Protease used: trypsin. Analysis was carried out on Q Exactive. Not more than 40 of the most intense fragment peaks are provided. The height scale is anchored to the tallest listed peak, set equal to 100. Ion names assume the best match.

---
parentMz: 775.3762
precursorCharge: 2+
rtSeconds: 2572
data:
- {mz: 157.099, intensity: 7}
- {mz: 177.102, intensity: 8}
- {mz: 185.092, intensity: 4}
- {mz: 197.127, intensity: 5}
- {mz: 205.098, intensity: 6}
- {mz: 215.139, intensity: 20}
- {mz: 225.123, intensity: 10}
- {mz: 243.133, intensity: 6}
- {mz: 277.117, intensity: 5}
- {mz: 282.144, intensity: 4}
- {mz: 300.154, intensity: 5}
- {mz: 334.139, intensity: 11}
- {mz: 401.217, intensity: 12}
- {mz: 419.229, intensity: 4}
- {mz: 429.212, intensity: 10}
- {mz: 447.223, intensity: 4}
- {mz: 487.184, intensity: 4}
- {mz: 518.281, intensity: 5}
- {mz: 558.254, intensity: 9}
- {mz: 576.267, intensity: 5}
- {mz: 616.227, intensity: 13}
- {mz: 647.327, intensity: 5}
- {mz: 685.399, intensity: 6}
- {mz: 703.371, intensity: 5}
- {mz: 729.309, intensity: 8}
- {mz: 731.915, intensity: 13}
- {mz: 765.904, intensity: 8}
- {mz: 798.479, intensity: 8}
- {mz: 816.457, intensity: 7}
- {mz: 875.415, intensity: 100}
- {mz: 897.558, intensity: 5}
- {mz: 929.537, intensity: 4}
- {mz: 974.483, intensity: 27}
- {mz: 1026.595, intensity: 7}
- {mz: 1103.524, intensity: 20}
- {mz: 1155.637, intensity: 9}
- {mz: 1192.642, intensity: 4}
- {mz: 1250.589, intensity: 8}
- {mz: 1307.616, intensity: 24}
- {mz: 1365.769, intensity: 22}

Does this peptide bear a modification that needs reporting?
None to report.

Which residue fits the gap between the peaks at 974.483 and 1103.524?
Gap: 129.041 | Match: glutamate (E) | Residue mass: 129.043

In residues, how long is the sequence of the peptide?
It has 13 residues.

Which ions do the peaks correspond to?
518.281: y4 | 647.327: y5 +E | 875.415: y7 +PM | 974.483: y8 +V | 1103.524: y9 +E | 1250.589: y10 +F | 1307.616: y11 +G | 243.133: b2 +EL | 300.154: b3 +G | 447.223: b4 +F | 576.267: b5 +E | 225.123: b2-18 | 282.144: b3-18 | 429.212: b4-18 | 558.254: b5-18 | 215.139: a2 | 419.229: a4 | 177.102: int GF-28 | 197.127: int VP | 205.098: int GF | 277.117: int FE | 334.139: int GFE | 487.184: int PMEE | 616.227: int PMEEE | 729.309: int PMEEEI

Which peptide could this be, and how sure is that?
ELGFEVPMEEEIK (99%)
Apparently also in the isolation window: SPPIEEVISAGVVPR, 2+, precursor 775.43. Ions: 185.092: b2 | 685.399: y7 | 798.479: y8 | 1026.595: y10 | 1155.637: y11 | 1365.769: y13